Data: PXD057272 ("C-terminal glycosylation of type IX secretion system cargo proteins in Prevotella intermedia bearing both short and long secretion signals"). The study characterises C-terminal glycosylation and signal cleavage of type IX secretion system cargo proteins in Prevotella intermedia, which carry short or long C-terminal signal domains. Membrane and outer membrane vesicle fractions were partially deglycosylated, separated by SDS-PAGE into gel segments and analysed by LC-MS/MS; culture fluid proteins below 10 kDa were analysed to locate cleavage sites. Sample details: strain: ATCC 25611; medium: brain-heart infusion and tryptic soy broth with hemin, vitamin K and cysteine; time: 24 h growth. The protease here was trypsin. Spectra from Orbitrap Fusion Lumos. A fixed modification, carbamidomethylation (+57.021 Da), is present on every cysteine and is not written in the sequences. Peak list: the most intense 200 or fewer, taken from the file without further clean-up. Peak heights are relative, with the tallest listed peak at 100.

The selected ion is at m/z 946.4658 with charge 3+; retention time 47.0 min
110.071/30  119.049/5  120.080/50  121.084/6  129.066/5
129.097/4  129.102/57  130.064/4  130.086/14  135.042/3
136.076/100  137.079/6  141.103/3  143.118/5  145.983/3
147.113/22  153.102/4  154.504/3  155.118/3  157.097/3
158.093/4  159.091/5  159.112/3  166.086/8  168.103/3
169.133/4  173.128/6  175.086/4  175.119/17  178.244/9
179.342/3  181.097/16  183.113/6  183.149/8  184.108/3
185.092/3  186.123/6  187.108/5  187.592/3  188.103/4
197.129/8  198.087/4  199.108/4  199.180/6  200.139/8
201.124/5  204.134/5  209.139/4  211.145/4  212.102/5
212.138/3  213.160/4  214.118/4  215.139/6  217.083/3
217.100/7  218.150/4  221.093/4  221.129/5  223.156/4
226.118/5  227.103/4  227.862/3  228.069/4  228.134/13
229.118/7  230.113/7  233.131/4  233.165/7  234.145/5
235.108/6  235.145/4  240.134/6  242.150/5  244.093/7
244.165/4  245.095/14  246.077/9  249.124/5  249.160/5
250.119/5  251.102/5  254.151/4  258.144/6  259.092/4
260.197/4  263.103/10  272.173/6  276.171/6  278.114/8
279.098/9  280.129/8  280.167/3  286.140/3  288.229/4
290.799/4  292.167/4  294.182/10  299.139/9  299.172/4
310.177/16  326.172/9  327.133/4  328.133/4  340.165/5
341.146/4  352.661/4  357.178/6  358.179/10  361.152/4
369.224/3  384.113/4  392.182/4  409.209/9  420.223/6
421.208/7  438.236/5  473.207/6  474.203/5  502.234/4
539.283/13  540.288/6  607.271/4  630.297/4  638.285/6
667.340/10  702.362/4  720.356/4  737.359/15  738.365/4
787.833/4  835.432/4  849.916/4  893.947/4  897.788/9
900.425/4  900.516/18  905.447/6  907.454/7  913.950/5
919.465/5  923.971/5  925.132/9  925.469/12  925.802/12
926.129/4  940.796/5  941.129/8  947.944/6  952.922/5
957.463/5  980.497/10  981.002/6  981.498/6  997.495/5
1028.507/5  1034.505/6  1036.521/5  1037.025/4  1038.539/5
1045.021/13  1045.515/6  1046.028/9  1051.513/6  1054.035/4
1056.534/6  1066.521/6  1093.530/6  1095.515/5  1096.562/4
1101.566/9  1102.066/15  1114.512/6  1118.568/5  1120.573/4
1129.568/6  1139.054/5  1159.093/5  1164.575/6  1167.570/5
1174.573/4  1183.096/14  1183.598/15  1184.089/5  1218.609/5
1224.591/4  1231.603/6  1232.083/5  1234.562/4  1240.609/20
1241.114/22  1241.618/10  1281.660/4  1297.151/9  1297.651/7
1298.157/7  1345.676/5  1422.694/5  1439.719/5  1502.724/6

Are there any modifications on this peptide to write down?
Yes - oxidation on M1.

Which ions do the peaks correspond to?
147.113 is y_1 | 310.177 is y_2 | 438.236 is y_3 | 539.283 is y_4 | 667.340 is y_5 | 1056.534 is y_8 | 980.497 is y_15++ | 1045.021 is y_16++ | 1101.566 is y_17++ | 1183.096 is y_18++ | 1240.609 is y_19++ | 1297.151 is y_20++ | 1345.676 is y_21++ | 245.095 is b_2 | 358.179 is b_3 | 473.207 is b_4 | 129.102 is y_1-H2O | 130.086 is y_1-NH3 | 292.167 is y_2-H2O | 420.223 is y_3-H2O | 421.208 is y_3-NH3 | 737.359 is y_11-NH3++ | 1174.573 is y_18-NH3++ | 1231.603 is y_19-H2O++ | 181.097 is b_2-CH4SO | 294.182 is b_3-CH4SO | 340.165 is b_3-H2O | 409.209 is b_4-CH4SO | 217.100 is a_2 | 925.132 is parent-CH4SO+++ | 940.796 is parent-NH3+++ | 183.149 is int. PL-CO | 200.139 is int. NI-CO | 201.124 is int. LD-CO | 211.145 is int. PL | 212.102 is int. QT-H2O | 228.134 is int. NI | 229.118 is int. LD | 230.113 is int. QT | 242.150 is int. IQ | 244.093 is int. EN | 251.102 is int. DY-CO | 279.098 is int. DY | 326.172 is int. PLD | 357.178 is int. LEN | 392.182 is int. LDY | 120.080 is imm F | 136.076 is imm Y | 121.084 is imm F 13C | 137.079 is imm Y 13C | 540.288 is y_4 13C | 925.469 is parent-CH4SO+++ 13C | 925.802 is parent-CH4SO+++ 13C2 | 926.129 is parent-CH4SO+++ 13C3 | 941.129 is parent-NH3+++ 13C | 981.002 is y_15++ 13C | 981.498 is y_15++ 13C2 | 1045.515 is y_16++ 13C | 1102.066 is y_17++ 13C | 1183.598 is y_18++ 13C | 1241.114 is y_19++ 13C | 1241.618 is y_19++ 13C2 | 1297.651 is y_20++ 13C | 1298.157 is y_20++ 13C2

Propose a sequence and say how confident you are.
M(+15.99)PLDYLENINKRYDEFIQTQYK, confident

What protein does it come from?
Deoxyadenosine kinase (CLI71_11360, A0A0H5BA07), residues 148 to 169 (other genes whose proteins hold it: 1).

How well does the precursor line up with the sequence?
Referenced to the computed m/z of 946.4653, the error is +0.5 ppm.